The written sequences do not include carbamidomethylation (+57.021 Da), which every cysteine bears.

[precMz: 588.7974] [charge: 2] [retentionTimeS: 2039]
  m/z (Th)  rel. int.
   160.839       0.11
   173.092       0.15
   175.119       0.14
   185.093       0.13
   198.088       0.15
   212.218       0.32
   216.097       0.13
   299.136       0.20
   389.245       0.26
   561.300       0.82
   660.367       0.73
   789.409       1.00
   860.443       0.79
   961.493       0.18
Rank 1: GGTTAEVGDTLR
Confidence in the match: 0.99
Molecular formula: C47H81N15O20; Error: +1.7 ppm; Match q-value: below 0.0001; Order not fixed by the main ion series: G1-T3, G8-D9, T10-L11
Explained peaks:
- y(1)+, 175.119
- y(3)+, 389.245
- y(5)+, 561.300
- y(6)+, 660.367
- y(7)+, 789.409
- y(8)+, 860.443
- y(9)+, 961.493
- b(3)+, 216.097
- b(3)-H2O+, 198.088
- b(4)-H2O+, 299.136
- internal-TA, 173.092

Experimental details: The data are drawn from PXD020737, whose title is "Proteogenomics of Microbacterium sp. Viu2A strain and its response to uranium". Sampled organism(s): Microbacterium sp. Conditions of this sample: strain: Viu2A. Digest: trypsin. Acquired on Q Exactive HF.